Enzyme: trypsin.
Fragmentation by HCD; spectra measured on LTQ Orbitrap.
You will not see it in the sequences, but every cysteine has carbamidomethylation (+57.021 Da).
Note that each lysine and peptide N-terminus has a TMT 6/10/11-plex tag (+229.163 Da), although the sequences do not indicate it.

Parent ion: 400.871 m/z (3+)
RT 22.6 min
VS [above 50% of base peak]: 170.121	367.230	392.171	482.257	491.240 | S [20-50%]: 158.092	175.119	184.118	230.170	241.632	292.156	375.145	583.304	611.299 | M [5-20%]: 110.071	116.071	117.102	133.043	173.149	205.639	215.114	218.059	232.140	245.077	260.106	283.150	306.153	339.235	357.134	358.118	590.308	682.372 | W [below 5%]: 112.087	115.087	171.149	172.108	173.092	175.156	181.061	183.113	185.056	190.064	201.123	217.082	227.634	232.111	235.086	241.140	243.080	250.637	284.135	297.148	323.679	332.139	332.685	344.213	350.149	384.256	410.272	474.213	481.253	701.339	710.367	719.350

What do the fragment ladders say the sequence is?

The precursor at m/z 400.871, charge 3+, has a neutral mass of 1199.591 Da.

y fragments, read from the C-terminus, starting with one water and one proton (19.018):
y1 175.119: +156.101 = R
y2 232.140: +57.021 = G
y3 392.171: +160.031 = C(+57.02)
y4 491.240: +99.069 = V
y5 590.308: +99.068 = V
y6 719.350: +129.042 = E
Beyond the last y ion, up to the whole peptide (MH+): 481.25 = a gap that fits D + H, after taking off the terminal +229.16 (order open)

b ladder, read from the N-terminal end, beginning with a proton (1.007):
b1 367.230: +366.223 = H with the terminal +229.16
b2 482.257: +115.027 = D
b3 611.299: +129.042 = E
b4 710.367: +99.068 = V

The peptide that matches is HDEVVCGR, with a calculated mass of 1199.592 Da.

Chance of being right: 0.99
Fragment matches:
482.257 b2
367.230 b1
392.171 y3
491.240 y4
611.299 b3
230.170 tag ion
184.118 b1^2
241.632 b2^2
175.119 y1
375.145 y3-NH3
583.304 a3
158.092 y1-NH3
306.153 b3^2
232.140 y2
339.235 a1
590.308 y5
133.043 Imm-C(cam)
218.059 int CG
215.114 y2-NH3
260.106 int VC
245.077 int DE
110.071 Imm-H
682.372 a4
217.082 int DE-CO
474.213 y4-NH3
297.148 b3-H2O^2
232.111 int VC-CO
710.367 b4
112.087 Imm-R-NH3
190.064 int CG-CO
719.350 y6
701.339 y6-H2O